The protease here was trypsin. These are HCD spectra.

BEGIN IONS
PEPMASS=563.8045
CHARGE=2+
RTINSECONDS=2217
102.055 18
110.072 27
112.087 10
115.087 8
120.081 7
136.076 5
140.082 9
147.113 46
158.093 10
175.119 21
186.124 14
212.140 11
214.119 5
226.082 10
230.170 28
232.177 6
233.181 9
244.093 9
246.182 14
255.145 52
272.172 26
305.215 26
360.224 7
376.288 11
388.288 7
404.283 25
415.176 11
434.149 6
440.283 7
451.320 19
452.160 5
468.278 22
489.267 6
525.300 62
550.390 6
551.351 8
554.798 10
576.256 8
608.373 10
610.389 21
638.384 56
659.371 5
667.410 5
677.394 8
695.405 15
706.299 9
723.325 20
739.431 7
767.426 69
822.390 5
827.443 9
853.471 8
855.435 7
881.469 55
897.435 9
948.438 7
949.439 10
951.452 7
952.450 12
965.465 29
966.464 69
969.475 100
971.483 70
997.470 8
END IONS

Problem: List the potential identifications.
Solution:
1) [TMTpro]-VFGSC[Carbamidomethyl]PR (confidence 99%)

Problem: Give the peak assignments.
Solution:
m/z 175.119: y1+ +R
m/z 272.172: y2+ +P
m/z 576.256: y5+ +GSC[Carbamidomethyl]
m/z 723.325: y6+ +F
m/z 404.283: b1+ +[TMTpro]-V
m/z 551.351: b2+ +F
m/z 608.373: b3+ +G
m/z 695.405: b4+ +S
m/z 855.435: b5+ +C[Carbamidomethyl]
m/z 158.093: y1-NH3+
m/z 255.145: y2-NH3+
m/z 415.176: y3-NH3+
m/z 706.299: y6-NH3+
m/z 677.394: b4-H2O+
m/z 376.288: a1+
m/z 667.410: a4+
m/z 827.443: a5+
m/z 554.798: parent-H2O++
m/z 452.160: FGSC[Carbamidomethyl] internal
m/z 112.087: immonium R-NH3
m/z 120.081: immonium F
m/z 305.215: intact tag

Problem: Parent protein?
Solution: Proteasome assembly chaperone 1 (PSMG1, O95456, Homo sapiens), residues 153 to 159.

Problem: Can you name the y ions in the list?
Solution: y1, y2, y5 and y6.

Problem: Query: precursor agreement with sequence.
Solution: The calculated value is m/z 563.8036, and the resulting error is +1.7 ppm.

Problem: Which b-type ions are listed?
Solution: b1, b2, b3, b4 and b5.